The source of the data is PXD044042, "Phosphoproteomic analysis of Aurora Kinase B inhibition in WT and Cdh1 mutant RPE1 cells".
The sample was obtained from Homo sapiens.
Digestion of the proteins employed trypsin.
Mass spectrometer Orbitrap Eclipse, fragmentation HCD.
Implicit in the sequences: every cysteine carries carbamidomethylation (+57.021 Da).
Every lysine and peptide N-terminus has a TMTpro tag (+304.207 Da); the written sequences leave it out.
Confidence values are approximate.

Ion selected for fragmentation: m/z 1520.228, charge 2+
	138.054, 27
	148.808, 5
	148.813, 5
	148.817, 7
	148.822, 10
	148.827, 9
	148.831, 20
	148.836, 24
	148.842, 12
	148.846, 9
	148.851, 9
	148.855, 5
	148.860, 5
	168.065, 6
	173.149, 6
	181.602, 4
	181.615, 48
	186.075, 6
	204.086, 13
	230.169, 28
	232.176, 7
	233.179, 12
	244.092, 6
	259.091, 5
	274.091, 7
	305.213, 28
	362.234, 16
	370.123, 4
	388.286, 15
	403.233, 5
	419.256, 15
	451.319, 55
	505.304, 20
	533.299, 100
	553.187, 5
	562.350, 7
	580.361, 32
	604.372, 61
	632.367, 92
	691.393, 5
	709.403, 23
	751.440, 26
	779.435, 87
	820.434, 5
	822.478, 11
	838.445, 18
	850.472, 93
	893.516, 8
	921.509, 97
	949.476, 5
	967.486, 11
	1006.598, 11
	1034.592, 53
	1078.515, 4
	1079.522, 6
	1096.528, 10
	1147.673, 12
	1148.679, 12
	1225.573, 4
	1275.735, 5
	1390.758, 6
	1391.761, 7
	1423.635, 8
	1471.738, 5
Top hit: GGNVFAALIQDQS[Phospho]EEEEEEEK
Estimated confidence: very strong
Chemical formula: C114[13C]14H202N27[15N]4O51P
Theoretical neutral mass: 3038.4255 Da
Share of listed intensity explained: 75%
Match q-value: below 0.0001
Source protein: ATP-binding cassette sub-family F member 1 (ABCF1, Q8NE71)
Location: 128-148
Protein's organism: Homo sapiens
Neutral mass: 3038.441 Da
Order not fixed by the main ion series: Q12-E14
Identified fragments:
	138.054, 27 unassigned
	148.808, 5 unassigned
	148.813, 5 unassigned
	148.817, 7 unassigned
	148.822, 10 unassigned
	148.827, 9 unassigned
	148.831, 20 unassigned
	148.836, 24 unassigned
	148.842, 12 unassigned
	148.846, 9 unassigned
	148.851, 9 unassigned
	148.855, 5 unassigned
	148.860, 5 unassigned
	168.065, 6 unassigned
	173.149, 6 unassigned
	181.602, 4 unassigned
	181.615, 48 unassigned
	186.075, 6 unassigned
	204.086, 13 unassigned
	230.169, 28 unassigned
	232.176, 7 unassigned
	233.179, 12 unassigned
	244.092, 6 QD internal
	259.091, 5 EE internal
	274.091, 7 unassigned
	305.213, 28 whole tag
	362.234, 16 b1
	370.123, 4 unassigned
	388.286, 15 unassigned
	403.233, 5 FAAL internal
	419.256, 15 b2
	451.319, 55 y1
	505.304, 20 a3
	533.299, 100 b3
	553.187, 5 unassigned
	562.350, 7 y2-18
	580.361, 32 y2
	604.372, 61 a4
	632.367, 92 b4
	691.393, 5 y3-18
	709.403, 23 y3
	751.440, 26 a5
	779.435, 87 b5
	820.434, 5 y4-18
	822.478, 11 a6
	838.445, 18 y4
	850.472, 93 b6
	893.516, 8 a7
	921.509, 97 b7
	949.476, 5 y5-18
	967.486, 11 y5
	1006.598, 11 a8
	1034.592, 53 b8
	1078.515, 4 y6-18
	1079.522, 6 unassigned
	1096.528, 10 y6
	1147.673, 12 b9
	1148.679, 12 b9 isotope
	1225.573, 4 y7
	1275.735, 5 b10
	1390.758, 6 b11
	1391.761, 7 b11 isotope
	1423.635, 8 y9-98
	1471.738, 5 unassigned